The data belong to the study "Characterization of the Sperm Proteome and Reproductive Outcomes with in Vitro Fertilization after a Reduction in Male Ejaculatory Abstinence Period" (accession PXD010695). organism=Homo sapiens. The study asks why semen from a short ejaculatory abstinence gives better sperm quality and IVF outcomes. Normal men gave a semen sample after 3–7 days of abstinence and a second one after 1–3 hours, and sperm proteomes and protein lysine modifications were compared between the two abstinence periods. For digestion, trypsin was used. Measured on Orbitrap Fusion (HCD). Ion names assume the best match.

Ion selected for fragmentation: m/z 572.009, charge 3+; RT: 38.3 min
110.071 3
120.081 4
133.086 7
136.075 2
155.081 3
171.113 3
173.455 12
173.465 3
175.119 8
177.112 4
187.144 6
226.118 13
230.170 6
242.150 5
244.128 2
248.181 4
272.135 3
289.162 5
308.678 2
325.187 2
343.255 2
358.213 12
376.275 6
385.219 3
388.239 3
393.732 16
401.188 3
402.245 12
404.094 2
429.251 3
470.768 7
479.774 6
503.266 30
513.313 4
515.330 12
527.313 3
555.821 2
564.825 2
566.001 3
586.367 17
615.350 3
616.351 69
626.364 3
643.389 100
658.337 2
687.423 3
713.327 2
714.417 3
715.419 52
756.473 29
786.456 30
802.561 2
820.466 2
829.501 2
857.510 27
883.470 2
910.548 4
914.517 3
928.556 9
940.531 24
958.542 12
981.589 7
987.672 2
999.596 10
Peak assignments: y1 at 175.119, y2 at 289.162, y3 at 402.245, y4 at 515.330, y5 at 586.367, y6 at 643.389, y7 at 756.473, y9 at 928.556, y10 at 999.596, b2 at 388.239, b3 at 503.266, b4 at 616.351, b5 at 715.419, b6 at 786.456, b8 at 958.542, y2-NH3 at 272.135, y3-NH3 at 385.219, y6-NH3 at 626.364, y9-H2O at 910.548, y10-H2O at 981.589, b8-H2O at 940.531, a5 at 687.423, parent-H2O^3+ at 566.001, parent^2+ at 857.510, int(VA) at 171.113, int(AAT-H2O) at 226.118, int(VAA) at 242.150, int(AAT) at 244.128, whole tag at 230.170
Possible peptides: {"[TMT6plex]-SAN[Deamidated]LVAATLGAILNR": "99%"}
Modifications: a TMT 6/10/11-plex tag on the N-terminus and deamidation on N3 | Theoretical neutral mass: 1712.9988 Da | Share of listed intensity explained: 78% | Bonds covered: 12 of 14 | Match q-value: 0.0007 | Residues whose order the peaks leave open: S1-A2, A7-T8